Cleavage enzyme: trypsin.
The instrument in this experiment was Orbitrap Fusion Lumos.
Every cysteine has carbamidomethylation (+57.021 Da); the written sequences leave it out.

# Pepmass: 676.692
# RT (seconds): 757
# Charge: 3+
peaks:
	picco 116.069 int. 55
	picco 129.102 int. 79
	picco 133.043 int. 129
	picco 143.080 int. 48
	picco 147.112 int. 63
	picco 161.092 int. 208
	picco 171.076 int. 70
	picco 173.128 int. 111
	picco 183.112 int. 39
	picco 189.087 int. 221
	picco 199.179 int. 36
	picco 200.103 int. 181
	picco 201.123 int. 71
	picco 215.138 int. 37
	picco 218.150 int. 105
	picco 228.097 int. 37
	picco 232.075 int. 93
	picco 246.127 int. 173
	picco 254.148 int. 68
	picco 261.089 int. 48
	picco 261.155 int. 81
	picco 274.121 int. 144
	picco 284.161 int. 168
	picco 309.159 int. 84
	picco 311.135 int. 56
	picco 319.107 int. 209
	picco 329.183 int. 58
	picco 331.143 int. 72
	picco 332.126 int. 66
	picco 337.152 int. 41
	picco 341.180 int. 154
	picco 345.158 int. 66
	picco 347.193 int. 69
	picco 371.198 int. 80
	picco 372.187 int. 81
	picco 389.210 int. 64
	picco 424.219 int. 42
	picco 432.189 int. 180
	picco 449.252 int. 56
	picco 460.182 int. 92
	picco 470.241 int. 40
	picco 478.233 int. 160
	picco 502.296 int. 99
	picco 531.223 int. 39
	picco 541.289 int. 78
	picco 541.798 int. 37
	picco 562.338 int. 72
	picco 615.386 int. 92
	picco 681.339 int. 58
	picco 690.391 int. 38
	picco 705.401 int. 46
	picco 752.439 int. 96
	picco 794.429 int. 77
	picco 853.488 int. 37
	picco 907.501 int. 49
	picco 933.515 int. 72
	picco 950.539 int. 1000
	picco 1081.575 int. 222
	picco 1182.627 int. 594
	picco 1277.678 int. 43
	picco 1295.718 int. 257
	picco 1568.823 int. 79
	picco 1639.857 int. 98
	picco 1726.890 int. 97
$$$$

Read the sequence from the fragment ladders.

With m/z 676.692 and charge 3+, the precursor has a neutral mass of 2027.054 Da.

The y ladder begins at 19.018 (water plus a proton) and is read from the C-terminus:
y1 147.112: +128.094 = K
y2 261.155: +114.043 = N
y4 502.296: +241.141 = perhaps L/I + Q (order unknown)
y5 615.386: +113.090 = L/I
y6 752.439: +137.053 = H
y7 853.488: +101.049 = T
y8 950.539: +97.051 = P
y9 1081.575: +131.036 = M
y10 1182.627: +101.052 = T
y11 1295.718: +113.091 = L/I
y13 1568.823: +273.105 = perhaps C(+57.02) + L/I, or S + W (order unknown)
y15 1726.890: +158.067 = perhaps A + S, or G + T (order unknown)
Going from the last y ion to the whole peptide (MH+): 301.17 = a stretch of undetermined residues

b series, N-terminal end first, starting from the mass of a proton (1.007):
b2 189.087: +188.080 = perhaps G + M, or S + T (order unknown)
b? 1639.857: +1450.770 = a stretch of undetermined residues
How far from the last b ion to MH+ minus water? 370.19 = a stretch of undetermined residues

Joining the ladders at b 189.087 and y 1726.890: 113.09 = L/I
Joining the ladders at b 1639.857 and y 502.296: 113.08 = L/I
Joining the ladders at b 1639.857 and y 261.155: 128.06 = Q

Result: <188.080>L<158.067><273.105>LTMPTHLLQNK, incomplete where a mass is shown. L stands for leucine or isoleucine, which have the same mass.

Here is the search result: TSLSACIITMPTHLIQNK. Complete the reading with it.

The gap of 188.080 is TS, calculated 188.080.
The gap of 158.067 is SA, calculated 158.069.
The gap of 273.105 is C[Carbamidomethyl]I, calculated 273.115.
Its calculated mass is 2027.054 Da, and the precursor gives 2027.054.

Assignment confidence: very strong
Annotation: y(8) (950.539); y(10) (1182.627); y(11) (1295.718); y(9) (1081.575); b(2) (189.087); int(SAC) (319.107); a(2) (161.092); int(LSAC) (432.189); int(CI-28) (246.127); b(3)-18 (284.161); int(CI) (274.121); imm(C(cam)) (133.043); int(SL-28) (173.128); y(4) (502.296); b(15) (1639.857); y(15) (1726.890); y(6) (752.439); int(AC) (232.075); y(5) (615.386); y(3)-17 (372.187); y(2) (261.155); y(13) (1568.823); y(1)-18 (129.102); y(9)^2 (541.289); y(8)-17 (933.515); int(SL) (201.123); b(2)-18 (171.076); int(ACI) (345.158); y(1) (147.112); int(PTHL) (449.252); int(SL-18) (183.112); int(PTHLIQ) (690.391); y(7) (853.488); int(IT) (215.138)